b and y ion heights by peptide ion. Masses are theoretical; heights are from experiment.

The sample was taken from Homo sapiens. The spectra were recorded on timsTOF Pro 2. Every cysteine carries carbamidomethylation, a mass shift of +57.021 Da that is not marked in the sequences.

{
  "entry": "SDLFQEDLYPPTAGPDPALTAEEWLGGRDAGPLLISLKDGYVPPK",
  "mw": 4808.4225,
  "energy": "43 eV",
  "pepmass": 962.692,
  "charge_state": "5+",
  "peaks": [[316.150,0.33,"b3"],[341.218,0.61,"y3"],[452.250,0.41,"y8(2+)"],[463.219,0.48,"b4"],[508.792,0.29,"y9(2+)"],[591.277,0.48,"b5"],[608.850,0.58,"y11(2+)"],[660.372,0.29,"y6"],[720.320,0.35,"b6"],[770.461,0.39,"y14(2+)"],[775.398,0.17,"y7"],[835.347,0.43,"b7"],[903.493,0.18,"y8"],[948.431,0.42,"b8"],[1016.578,0.49,"y9"],[1027.076,0.37,"y20(2+)"],[1083.618,0.46,"y21(2+)"],[1103.609,0.11,"y10"],[1111.494,1.00,"b9"],[1208.547,0.35,"b10"],[1216.694,0.30,"y11"],[1305.700,0.61,"y24(2+)"],[1391.742,0.22,"y26(2+)"],[1532.329,0.19,"y29(2+)"]]
}

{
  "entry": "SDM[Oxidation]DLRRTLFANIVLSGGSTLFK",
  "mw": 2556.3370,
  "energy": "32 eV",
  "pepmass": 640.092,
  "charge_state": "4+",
  "peaks": [[294.181,0.64,"y2"],[355.198,0.32,"y7(2+)"],[398.714,0.23,"y8(2+)"],[407.265,0.37,"y3"],[455.256,0.19,"y9(2+)"],[508.313,0.15,"y4"],[595.345,0.18,"y5"],[652.366,0.25,"y6"],[661.830,0.29,"b11(2+)"],[709.388,0.63,"y7"],[718.851,1.00,"b12(2+)"],[727.406,0.24,"y14(2+)"],[775.393,0.54,"b13(2+)"],[796.420,0.30,"y8"],[824.927,0.98,"b14(2+)"],[834.472,0.24,"y16(2+)"],[881.469,0.17,"b15(2+)"],[909.504,0.20,"y9"],[912.523,0.05,"y17(2+)"],[924.985,0.15,"b16(2+)"],[982.007,0.16,"b18(2+)"],[990.573,0.08,"y18(2+)"],[1008.572,0.22,"y10"]]
}

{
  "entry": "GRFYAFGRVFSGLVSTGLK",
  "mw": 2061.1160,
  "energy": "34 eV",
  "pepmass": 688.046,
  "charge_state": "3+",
  "peaks": [[260.197,0.32,"y2"],[317.218,0.24,"y3"],[418.266,0.35,"y4"],[478.248,0.63,"b8(2+)"],[505.298,0.26,"y5"],[524.262,0.18,"b4"],[601.317,0.29,"b10(2+)"],[604.366,0.16,"y6"],[660.885,0.38,"y13(2+)"],[673.344,0.22,"b12(2+)"],[717.451,0.14,"y7"],[729.886,0.26,"b13(2+)"],[734.420,0.32,"y14(2+)"],[742.367,0.19,"b6"],[769.938,0.38,"y15(2+)"],[774.472,0.45,"y8"],[779.420,0.39,"b14(2+)"],[799.389,0.12,"b7"],[822.936,0.57,"b15(2+)"],[851.470,0.15,"y16(2+)"],[861.504,0.15,"y9"],[873.460,0.31,"b16(2+)"],[901.970,1.00,"b17(2+)"],[925.004,0.38,"y17(2+)"],[958.513,0.53,"b18(2+)"],[1008.572,0.24,"y10"],[1107.641,0.14,"y11"],[1458.764,0.31,"b13"]]
}

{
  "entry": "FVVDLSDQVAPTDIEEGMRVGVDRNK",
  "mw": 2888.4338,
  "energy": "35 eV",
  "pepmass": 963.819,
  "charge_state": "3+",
  "peaks": [[461.239,0.55,"b4"],[566.306,0.86,"y10(2+)"],[574.324,0.75,"b5"],[661.356,0.29,"b6"],[688.374,0.62,"y6"],[751.891,0.82,"y13(2+)"],[776.383,0.75,"b7"],[859.928,0.41,"y15(2+)"],[904.441,0.58,"b8"],[908.455,0.58,"y16(2+)"],[943.973,0.57,"y17(2+)"],[993.507,0.92,"y18(2+)"],[1003.509,0.37,"b9"],[1057.537,0.92,"y19(2+)"],[1074.547,0.40,"b10"],[1074.584,0.54,"y9"],[1115.050,0.93,"y20(2+)"],[1158.566,0.62,"y21(2+)"],[1272.647,0.68,"b12"],[1322.156,1.00,"y24(2+)"],[1387.674,0.07,"b13"]]
}

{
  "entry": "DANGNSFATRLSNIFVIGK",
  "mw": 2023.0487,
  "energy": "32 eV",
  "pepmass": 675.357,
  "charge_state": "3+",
  "peaks": [[317.218,0.33,"y3"],[573.853,1.00,"y10(2+)"],[574.278,0.59,"b11(2+)"],[617.794,0.41,"b12(2+)"],[624.377,0.65,"y11(2+)"],[659.896,0.52,"y12(2+)"],[676.439,0.46,"y6"],[733.430,0.46,"y13(2+)"],[776.946,0.52,"y14(2+)"],[833.967,0.35,"y15(2+)"],[862.478,0.54,"y16(2+)"],[877.514,0.17,"y8"],[910.968,0.38,"b17(2+)"],[939.479,0.27,"b18(2+)"],[955.018,0.40,"y18(2+)"],[1247.747,0.35,"y11"]]
}

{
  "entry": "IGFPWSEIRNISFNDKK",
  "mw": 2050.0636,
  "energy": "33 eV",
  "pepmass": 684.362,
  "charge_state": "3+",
  "peaks": [[275.208,0.08,"y2"],[318.181,0.08,"b3"],[561.307,0.12,"y9(2+)"],[600.812,0.06,"b10(2+)"],[617.849,0.18,"y10(2+)"],[651.346,0.12,"y5"],[682.370,0.05,"y11(2+)"],[688.345,0.06,"b6"],[725.886,0.20,"y12(2+)"],[738.378,0.09,"y6"],[818.926,0.23,"y13(2+)"],[851.462,0.08,"y7"],[867.452,1.00,"y14(2+)"],[940.986,0.07,"y15(2+)"],[965.505,0.04,"y8"],[969.497,0.24,"y16(2+)"],[1200.616,0.07,"b10"],[1234.690,0.04,"y10"]]
}

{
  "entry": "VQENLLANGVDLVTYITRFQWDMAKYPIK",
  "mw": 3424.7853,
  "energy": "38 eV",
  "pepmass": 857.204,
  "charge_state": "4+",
  "peaks": [[228.134,0.63,"b2"],[357.177,0.67,"b3"],[357.250,0.35,"y3"],[520.313,0.72,"y4"],[584.304,0.65,"b5"],[697.388,1.00,"b6"],[768.425,0.34,"b7"],[791.914,0.72,"y12(2+)"],[842.437,0.53,"y13(2+)"],[882.468,0.43,"b8"],[939.489,0.40,"b9"],[965.512,0.56,"y8"],[980.511,0.46,"y15(2+)"],[1031.035,0.57,"y16(2+)"],[1080.569,0.71,"y17(2+)"],[1137.111,0.33,"y18(2+)"],[1138.108,0.89,"b20(2+)"],[1153.585,0.29,"b11"],[1194.625,0.65,"y19(2+)"],[1266.669,0.69,"b12"],[1288.661,0.70,"b22(2+)"],[1329.691,0.42,"y22(2+)"],[1365.210,0.38,"y23(2+)"],[1365.737,0.79,"b13"]]
}

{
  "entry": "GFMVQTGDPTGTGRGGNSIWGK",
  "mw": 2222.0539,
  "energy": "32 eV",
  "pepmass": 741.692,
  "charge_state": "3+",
  "peaks": [[336.138,1.00,"b3"],[390.214,0.31,"y3"],[435.206,0.70,"b4"],[563.265,0.26,"b5"],[590.330,0.29,"y5"],[595.307,0.32,"y12(2+)"],[664.312,0.38,"b6"],[694.357,0.40,"y14(2+)"],[703.330,0.31,"b14(2+)"],[751.871,0.55,"y15(2+)"],[761.394,0.25,"y7"],[780.382,0.26,"y16(2+)"],[830.906,0.53,"y17(2+)"],[836.361,0.17,"b8"],[894.935,0.85,"y18(2+)"],[917.431,0.39,"b19(2+)"],[944.469,0.37,"y19(2+)"],[1009.989,0.57,"y20(2+)"],[1010.471,0.23,"b20(2+)"],[1031.538,0.16,"y10"],[1038.981,0.23,"b21(2+)"]]
}

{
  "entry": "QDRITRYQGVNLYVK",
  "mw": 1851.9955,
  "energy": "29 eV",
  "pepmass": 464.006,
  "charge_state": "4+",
  "peaks": [[244.093,0.22,"b2"],[246.181,0.57,"y2"],[385.717,0.25,"b6(2+)"],[400.194,0.29,"b3"],[409.245,0.16,"y3"],[467.249,0.46,"b7(2+)"],[513.278,0.56,"b4"],[522.329,0.50,"y4"],[531.278,0.43,"b8(2+)"],[559.789,1.00,"b9(2+)"],[609.323,0.31,"b10(2+)"],[614.326,0.29,"b5"],[620.346,0.20,"y10(2+)"],[636.372,0.48,"y5"],[666.344,0.29,"b11(2+)"],[670.870,0.18,"y11(2+)"],[722.886,0.17,"b12(2+)"],[727.412,0.22,"y12(2+)"],[735.440,0.19,"y6"],[792.461,0.17,"y7"],[853.952,0.38,"b14(2+)"],[933.490,0.16,"b7"],[1061.549,0.07,"b8"]]
}

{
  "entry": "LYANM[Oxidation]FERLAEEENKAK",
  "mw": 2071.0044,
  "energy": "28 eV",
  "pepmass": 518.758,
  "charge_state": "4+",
  "peaks": [[346.245,1.00,"y3"],[460.288,0.68,"y4"],[516.272,0.90,"y9(2+)"],[521.245,0.33,"b8(2+)"],[594.323,0.21,"y10(2+)"],[718.373,0.77,"y6"],[732.378,0.72,"y12(2+)"],[847.416,0.25,"y7"],[862.917,1.00,"y14(2+)"],[898.436,0.92,"y15(2+)"],[918.453,0.49,"y8"]]
}

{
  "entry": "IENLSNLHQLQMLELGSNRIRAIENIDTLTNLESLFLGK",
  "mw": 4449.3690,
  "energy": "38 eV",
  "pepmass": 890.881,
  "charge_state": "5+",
  "peaks": [[243.134,0.92,"b2"],[317.218,0.61,"y3"],[357.177,0.45,"b3"],[453.768,0.68,"y8(2+)"],[464.287,0.63,"y4"],[470.261,0.73,"b4"],[557.293,0.48,"b5"],[664.403,0.57,"y6"],[793.445,0.45,"y7"],[906.529,0.39,"y8"],[996.038,1.00,"y18(2+)"],[1020.572,0.37,"y9"],[1049.537,0.14,"b9"],[1121.620,0.57,"y10"],[1162.621,0.14,"b10"],[1266.179,0.16,"b22(2+)"]]
}

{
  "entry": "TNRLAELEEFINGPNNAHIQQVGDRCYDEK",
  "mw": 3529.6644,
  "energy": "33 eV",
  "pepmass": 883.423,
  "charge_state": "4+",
  "peaks": [[602.304,0.67,"b10(2+)"],[658.846,0.59,"b11(2+)"],[685.363,0.48,"b6"],[715.867,0.76,"b12(2+)"],[798.447,0.26,"b7"],[916.921,1.00,"y15(2+)"],[927.489,0.40,"b8"],[1022.469,0.64,"y17(2+)"],[1050.979,0.15,"y18(2+)"],[1108.001,0.86,"y19(2+)"],[1164.543,0.79,"y20(2+)"],[1203.600,0.57,"b10"]]
}